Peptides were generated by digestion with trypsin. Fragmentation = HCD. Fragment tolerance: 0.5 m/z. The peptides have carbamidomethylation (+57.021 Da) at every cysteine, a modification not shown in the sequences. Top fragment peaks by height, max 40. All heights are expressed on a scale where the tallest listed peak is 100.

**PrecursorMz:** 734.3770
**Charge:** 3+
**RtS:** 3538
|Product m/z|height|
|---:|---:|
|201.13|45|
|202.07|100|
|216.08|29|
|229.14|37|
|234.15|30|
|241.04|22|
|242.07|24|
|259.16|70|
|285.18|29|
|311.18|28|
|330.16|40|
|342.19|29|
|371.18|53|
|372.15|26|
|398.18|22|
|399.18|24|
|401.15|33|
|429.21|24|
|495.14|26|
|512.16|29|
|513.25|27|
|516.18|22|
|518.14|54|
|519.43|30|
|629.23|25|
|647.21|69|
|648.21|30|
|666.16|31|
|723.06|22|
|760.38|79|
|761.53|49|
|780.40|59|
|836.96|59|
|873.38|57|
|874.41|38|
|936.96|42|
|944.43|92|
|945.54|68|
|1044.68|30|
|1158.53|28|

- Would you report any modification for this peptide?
  The answer is no.

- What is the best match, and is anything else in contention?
  NSGASLIDLGDDVALLEFHSK
How sure: secure

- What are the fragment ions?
  202.07: b2; 216.08: y2-H2O; 234.15: y2; 241.04: b3-H2O; 242.07: b3-NH3; 259.16: b3; 330.16: b4; 371.18: y3; 399.18: b5-H2O; 512.16: b6-H2O; 518.14: y4; 629.23: b13^2 or y5-H2O; 647.21: y5; 648.21: y5+i; 666.16: y12^2; 760.38: y6; 761.53: y6+i; 873.38: y7; 874.41: y7+i; 936.96: y17^2; 944.43: y8; 945.54: y8+i; 1158.53: b12 or y10